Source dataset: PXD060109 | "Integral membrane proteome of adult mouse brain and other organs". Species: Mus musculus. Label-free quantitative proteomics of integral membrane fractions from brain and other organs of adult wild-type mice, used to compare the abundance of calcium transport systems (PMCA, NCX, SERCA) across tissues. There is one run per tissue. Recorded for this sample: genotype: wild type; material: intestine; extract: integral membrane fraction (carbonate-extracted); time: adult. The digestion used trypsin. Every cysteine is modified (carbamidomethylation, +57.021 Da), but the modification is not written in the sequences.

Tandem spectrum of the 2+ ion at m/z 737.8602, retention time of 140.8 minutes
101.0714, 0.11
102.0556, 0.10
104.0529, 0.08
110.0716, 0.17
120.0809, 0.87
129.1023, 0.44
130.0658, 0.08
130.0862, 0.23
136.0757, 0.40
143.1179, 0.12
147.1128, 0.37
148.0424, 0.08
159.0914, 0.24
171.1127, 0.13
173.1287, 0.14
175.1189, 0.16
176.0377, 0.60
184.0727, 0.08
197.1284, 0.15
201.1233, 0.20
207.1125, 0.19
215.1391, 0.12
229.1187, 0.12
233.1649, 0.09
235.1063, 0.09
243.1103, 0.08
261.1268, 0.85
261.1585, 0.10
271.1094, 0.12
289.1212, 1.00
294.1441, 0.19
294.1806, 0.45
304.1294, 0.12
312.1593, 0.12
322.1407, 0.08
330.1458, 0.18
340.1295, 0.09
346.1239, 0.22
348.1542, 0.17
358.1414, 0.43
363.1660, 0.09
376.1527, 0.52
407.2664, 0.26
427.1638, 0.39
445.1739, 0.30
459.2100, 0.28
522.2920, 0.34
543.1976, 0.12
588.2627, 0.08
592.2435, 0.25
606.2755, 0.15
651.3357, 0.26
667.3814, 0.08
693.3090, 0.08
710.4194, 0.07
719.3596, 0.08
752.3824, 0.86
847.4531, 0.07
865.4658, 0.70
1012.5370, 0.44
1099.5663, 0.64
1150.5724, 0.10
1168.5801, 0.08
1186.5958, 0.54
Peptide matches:
1. (fo)-M(ox)LSSFLTEDLFK	0.90
Matched intensity: 78%; Backbone bonds with an ion: 11 of 11; Protein: Aminopeptidase N (Anpep, P97449); Neutral mass: 1473.706 Da; Stretches of unproven order: none
Peak identities:
101.0714, 0.11 (unknown)
102.0556, 0.10 (immonium E)
104.0529, 0.08 (immonium M)
110.0716, 0.17 (unknown)
120.0809, 0.87 (immonium F)
129.1023, 0.44 (y1-H2O)
130.0658, 0.08 (unknown)
130.0862, 0.23 (y1-NH3)
136.0757, 0.40 (unknown)
143.1179, 0.12 (unknown)
147.1128, 0.37 (y1)
148.0424, 0.08 (a1)
159.0914, 0.24 (unknown)
171.1127, 0.13 (unknown)
173.1287, 0.14 (internal LS-CO)
175.1189, 0.16 (unknown)
176.0377, 0.60 (b1)
184.0727, 0.08 (unknown)
197.1284, 0.15 (internal LT-H2O)
201.1233, 0.20 (internal LS)
207.1125, 0.19 (internal SF-CO)
215.1391, 0.12 (internal LT)
229.1187, 0.12 (internal DL)
233.1649, 0.09 (internal FL-CO)
235.1063, 0.09 (internal SF)
243.1103, 0.08 (unknown)
261.1268, 0.85 (a2)
261.1585, 0.10 (internal FL)
271.1094, 0.12 (b2-H2O)
289.1212, 1.00 (b2)
294.1441, 0.19 (unknown)
294.1806, 0.45 (y2)
304.1294, 0.12 (internal SSF-H2O)
312.1593, 0.12 (unknown)
322.1407, 0.08 (internal SSF)
330.1458, 0.18 (unknown)
340.1295, 0.09 (unknown)
346.1239, 0.22 (internal TED)
348.1542, 0.17 (unknown)
358.1414, 0.43 (b3-H2O)
363.1660, 0.09 (unknown)
376.1527, 0.52 (b3)
407.2664, 0.26 (y3)
427.1638, 0.39 (unknown)
445.1739, 0.30 (b4-H2O)
459.2100, 0.28 (internal LTED)
522.2920, 0.34 (y4)
543.1976, 0.12 (unknown)
588.2627, 0.08 (unknown)
592.2435, 0.25 (b5-H2O)
606.2755, 0.15 (unknown)
651.3357, 0.26 (y5)
667.3814, 0.08 (unknown)
693.3090, 0.08 (unknown)
710.4194, 0.07 (unknown)
719.3596, 0.08 (unknown)
752.3824, 0.86 (y6)
847.4531, 0.07 (y7-H2O)
865.4658, 0.70 (y7)
1012.5370, 0.44 (y8)
1099.5663, 0.64 (y9)
1150.5724, 0.10 (unknown)
1168.5801, 0.08 (y10-H2O)
1186.5958, 0.54 (y10)